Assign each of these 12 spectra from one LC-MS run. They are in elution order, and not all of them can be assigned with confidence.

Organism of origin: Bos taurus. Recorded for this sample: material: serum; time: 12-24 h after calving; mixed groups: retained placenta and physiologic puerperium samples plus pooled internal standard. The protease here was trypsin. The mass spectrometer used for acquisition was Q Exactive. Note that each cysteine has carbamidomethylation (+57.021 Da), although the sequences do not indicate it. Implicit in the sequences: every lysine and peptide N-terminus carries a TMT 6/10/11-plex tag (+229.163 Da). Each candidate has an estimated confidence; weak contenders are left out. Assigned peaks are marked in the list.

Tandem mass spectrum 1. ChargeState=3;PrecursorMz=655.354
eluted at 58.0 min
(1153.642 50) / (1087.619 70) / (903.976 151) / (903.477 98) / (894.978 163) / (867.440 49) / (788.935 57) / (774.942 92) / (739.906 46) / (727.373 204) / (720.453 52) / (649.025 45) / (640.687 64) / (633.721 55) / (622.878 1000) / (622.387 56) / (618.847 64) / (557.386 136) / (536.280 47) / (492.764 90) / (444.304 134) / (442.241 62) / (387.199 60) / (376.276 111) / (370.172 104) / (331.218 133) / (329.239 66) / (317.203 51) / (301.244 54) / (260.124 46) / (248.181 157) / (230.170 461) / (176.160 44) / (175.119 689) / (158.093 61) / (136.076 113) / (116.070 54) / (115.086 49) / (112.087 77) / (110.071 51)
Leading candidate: no confident match
Measured neutral mass: 1963.040 Da

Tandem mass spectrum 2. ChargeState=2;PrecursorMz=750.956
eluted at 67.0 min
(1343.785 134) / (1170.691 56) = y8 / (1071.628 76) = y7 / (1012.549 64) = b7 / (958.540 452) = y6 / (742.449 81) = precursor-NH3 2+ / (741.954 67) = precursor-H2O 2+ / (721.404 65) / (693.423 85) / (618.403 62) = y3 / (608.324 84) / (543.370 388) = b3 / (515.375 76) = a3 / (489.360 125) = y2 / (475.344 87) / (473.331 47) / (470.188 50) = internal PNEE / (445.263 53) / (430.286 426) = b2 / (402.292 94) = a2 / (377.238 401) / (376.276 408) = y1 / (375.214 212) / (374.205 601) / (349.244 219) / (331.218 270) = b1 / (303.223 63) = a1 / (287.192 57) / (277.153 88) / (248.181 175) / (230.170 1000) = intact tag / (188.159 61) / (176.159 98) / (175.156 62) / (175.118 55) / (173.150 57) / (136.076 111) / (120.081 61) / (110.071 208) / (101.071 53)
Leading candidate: TVLPNEEIK, probability 0.99
Backbone bonds with an ion: 6 of 8; Measured neutral mass: 1499.897 Da

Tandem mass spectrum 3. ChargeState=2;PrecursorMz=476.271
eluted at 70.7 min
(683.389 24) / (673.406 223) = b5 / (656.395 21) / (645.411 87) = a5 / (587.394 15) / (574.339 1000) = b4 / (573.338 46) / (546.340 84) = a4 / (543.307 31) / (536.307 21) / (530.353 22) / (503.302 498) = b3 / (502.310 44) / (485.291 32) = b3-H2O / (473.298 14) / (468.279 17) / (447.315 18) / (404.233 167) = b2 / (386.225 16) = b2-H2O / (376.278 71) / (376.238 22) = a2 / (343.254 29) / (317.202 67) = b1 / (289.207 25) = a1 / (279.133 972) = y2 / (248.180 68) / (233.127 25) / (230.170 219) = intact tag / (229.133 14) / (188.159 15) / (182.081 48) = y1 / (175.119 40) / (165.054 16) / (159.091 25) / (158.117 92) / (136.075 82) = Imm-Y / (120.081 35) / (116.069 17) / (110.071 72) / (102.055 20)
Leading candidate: SSVAVPY, probability 0.99
Backbone bonds with an ion: 6 of 6; Measured neutral mass: 950.527 Da

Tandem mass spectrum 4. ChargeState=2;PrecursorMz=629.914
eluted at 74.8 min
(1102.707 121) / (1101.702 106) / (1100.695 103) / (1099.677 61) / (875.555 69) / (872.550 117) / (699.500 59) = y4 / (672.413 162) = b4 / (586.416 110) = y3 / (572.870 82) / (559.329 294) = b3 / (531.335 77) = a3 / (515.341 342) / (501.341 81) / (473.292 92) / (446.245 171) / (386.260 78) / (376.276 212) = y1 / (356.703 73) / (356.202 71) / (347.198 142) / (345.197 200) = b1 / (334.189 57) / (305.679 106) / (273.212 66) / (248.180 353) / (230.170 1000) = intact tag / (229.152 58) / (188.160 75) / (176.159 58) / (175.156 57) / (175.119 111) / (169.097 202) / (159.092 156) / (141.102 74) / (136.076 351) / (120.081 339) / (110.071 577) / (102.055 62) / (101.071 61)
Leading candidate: DITLPIK selected as M+1, probability 0.85; alternatively something unlisted, probability 0.15
Backbone bonds with an ion: 4 of 6; Measured neutral mass: 1257.813 Da (M+1 peak)

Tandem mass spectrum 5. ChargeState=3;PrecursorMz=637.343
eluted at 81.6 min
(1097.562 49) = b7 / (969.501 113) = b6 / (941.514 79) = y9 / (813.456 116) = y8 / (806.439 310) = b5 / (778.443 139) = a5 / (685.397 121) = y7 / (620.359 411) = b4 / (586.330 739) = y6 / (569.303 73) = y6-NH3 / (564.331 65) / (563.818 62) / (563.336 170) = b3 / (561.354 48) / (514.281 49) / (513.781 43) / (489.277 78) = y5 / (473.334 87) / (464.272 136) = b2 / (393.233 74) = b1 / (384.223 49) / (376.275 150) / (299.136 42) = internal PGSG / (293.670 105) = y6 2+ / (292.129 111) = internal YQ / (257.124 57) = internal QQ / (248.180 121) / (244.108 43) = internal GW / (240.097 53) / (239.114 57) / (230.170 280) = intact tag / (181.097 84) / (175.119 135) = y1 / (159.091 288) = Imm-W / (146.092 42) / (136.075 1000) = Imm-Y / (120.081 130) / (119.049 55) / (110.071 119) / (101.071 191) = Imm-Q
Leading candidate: YAVGWYQQVPGSGLR, probability 0.99
Backbone bonds with an ion: 11 of 14; Measured neutral mass: 1909.007 Da

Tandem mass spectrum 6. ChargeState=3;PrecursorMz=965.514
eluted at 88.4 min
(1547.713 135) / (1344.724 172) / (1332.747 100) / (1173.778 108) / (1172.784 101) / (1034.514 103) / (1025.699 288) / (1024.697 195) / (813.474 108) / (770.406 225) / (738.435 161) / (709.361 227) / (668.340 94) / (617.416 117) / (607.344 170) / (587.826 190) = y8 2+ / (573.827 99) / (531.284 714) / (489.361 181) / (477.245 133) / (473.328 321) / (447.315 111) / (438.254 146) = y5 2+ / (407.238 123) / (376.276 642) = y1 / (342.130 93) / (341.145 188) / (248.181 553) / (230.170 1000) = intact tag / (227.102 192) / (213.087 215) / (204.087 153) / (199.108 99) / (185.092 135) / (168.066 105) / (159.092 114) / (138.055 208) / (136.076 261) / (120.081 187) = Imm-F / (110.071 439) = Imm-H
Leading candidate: AFEGRLQEHEHRVEALQEEK selected as M+1, probability 0.45; alternatively AFEGRLQ[+0.9840]EHEHRVEALQEEK, probability 0.05; alternatively AFEGRLQEHEHRVEALQ[+0.9840]EEK, probability 0.05; alternatively something unlisted, probability 0.45
Measured neutral mass: 2893.520 Da (M+1 peak)

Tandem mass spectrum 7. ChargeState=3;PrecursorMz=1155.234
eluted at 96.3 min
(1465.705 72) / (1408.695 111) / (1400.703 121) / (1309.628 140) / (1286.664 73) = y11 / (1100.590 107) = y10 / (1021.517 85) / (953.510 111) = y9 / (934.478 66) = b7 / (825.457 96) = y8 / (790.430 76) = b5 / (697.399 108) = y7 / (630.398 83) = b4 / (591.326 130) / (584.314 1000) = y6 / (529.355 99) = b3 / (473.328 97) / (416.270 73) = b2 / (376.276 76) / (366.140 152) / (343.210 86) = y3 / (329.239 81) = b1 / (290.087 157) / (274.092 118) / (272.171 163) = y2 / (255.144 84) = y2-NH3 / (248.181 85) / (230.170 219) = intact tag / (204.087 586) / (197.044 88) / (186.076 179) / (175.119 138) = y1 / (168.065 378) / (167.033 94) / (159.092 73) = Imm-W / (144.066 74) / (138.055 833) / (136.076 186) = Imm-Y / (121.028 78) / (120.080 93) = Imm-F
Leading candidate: VSITCSGTYSNVGTGNYVSWFQQIPGSAPR selected as M+1, probability 0.35; alternatively VSITCSGTYSNVGTGN[+0.9840]YVSWFQQIPGSAPR, probability 0.30; alternatively VSITCSGTYSN[+0.9840]VGTGNYVSWFQQIPGSAPR, probability 0.30
Measured neutral mass: 3462.680 Da (M+1 peak)

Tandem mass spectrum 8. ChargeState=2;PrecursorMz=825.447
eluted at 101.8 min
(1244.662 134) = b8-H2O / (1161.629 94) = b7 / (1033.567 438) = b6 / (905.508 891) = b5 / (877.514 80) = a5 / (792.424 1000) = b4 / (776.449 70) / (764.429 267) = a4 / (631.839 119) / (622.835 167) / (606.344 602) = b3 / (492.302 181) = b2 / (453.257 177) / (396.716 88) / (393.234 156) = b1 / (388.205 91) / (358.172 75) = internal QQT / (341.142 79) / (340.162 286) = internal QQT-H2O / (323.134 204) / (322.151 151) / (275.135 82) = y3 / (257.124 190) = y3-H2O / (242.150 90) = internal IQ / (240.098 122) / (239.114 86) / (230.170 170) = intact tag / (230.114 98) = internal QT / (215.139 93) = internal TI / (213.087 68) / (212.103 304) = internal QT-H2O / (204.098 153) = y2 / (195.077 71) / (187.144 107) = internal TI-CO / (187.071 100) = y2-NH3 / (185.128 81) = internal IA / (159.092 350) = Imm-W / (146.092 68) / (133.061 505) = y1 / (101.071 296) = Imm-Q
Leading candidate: YVNWIQQTIAAN, probability 0.99
Backbone bonds with an ion: 10 of 11; Measured neutral mass: 1648.879 Da

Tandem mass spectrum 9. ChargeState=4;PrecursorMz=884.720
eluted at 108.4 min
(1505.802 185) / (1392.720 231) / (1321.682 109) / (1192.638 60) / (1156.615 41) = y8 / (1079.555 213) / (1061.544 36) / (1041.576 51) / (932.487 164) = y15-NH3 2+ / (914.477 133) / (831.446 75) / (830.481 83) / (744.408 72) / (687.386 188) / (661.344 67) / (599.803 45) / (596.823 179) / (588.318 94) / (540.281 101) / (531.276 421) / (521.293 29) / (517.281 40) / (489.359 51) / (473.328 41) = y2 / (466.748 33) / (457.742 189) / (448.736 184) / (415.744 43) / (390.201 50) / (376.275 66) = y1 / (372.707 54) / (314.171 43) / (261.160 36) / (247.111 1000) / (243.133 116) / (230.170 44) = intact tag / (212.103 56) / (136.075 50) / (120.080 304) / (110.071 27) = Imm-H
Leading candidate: GPDAGHSEKRCPAVLACIPDNTQQPK selected as M+2, probability 0.60; alternatively something unlisted, probability 0.40
Measured neutral mass: 3534.851 Da (M+2 peak)

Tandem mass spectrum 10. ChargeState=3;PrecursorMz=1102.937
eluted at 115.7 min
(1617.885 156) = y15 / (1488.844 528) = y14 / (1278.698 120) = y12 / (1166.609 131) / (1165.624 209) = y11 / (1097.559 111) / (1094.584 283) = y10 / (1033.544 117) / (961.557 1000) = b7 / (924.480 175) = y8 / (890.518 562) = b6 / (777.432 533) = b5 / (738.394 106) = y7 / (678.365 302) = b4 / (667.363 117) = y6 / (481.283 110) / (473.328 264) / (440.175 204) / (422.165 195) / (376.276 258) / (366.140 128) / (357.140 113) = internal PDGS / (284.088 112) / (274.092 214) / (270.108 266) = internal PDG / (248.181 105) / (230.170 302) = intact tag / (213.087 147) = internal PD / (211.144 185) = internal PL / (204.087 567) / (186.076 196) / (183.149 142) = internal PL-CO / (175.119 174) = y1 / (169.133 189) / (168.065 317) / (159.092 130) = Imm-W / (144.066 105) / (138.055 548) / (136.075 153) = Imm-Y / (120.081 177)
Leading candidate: EYGVVLAPDGSTVAVEPLLAGLWAGLQGHR selected as M+2, probability 0.90
Backbone bonds with an ion: 13 of 29; Measured neutral mass: 3305.789 Da (M+2 peak)

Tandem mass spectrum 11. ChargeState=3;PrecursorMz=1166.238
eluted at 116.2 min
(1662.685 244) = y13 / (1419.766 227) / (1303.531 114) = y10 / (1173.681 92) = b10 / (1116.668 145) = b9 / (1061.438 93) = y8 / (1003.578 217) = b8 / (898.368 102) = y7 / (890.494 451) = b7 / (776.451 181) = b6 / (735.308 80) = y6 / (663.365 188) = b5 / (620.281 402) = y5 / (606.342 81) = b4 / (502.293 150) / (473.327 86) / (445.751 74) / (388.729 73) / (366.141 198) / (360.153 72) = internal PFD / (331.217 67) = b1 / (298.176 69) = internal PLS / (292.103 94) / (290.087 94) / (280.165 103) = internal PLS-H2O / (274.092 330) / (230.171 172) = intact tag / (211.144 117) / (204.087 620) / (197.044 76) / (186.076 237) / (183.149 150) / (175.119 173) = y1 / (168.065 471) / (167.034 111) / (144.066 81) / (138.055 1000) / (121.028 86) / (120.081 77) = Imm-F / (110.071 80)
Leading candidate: TAGFGINILGM[+15.9949]DPLSTPFDNQYYN[+0.9840]GLCDR selected as M+1, probability 0.90
Backbone bonds with an ion: 15 of 28; Measured neutral mass: 3495.692 Da (M+1 peak)

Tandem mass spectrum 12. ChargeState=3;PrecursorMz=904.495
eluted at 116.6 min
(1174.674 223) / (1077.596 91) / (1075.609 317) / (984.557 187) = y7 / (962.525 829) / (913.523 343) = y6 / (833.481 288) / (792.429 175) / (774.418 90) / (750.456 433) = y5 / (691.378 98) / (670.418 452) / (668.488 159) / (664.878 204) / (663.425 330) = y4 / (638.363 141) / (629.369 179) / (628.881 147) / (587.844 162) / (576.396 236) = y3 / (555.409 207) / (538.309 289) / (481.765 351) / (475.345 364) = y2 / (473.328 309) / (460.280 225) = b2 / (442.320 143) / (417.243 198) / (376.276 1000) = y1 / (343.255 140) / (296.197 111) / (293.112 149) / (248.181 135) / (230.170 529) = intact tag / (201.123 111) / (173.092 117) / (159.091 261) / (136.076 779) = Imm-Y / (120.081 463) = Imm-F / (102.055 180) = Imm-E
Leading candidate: VMP[+15.9949]LYELVTATDFAYSSTVK selected as M+2, probability 0.70; alternatively VM[+15.9949]PLYELVTATDFAYSSTVK selected as M+2, probability 0.15
Measured neutral mass: 2710.463 Da (M+2 peak)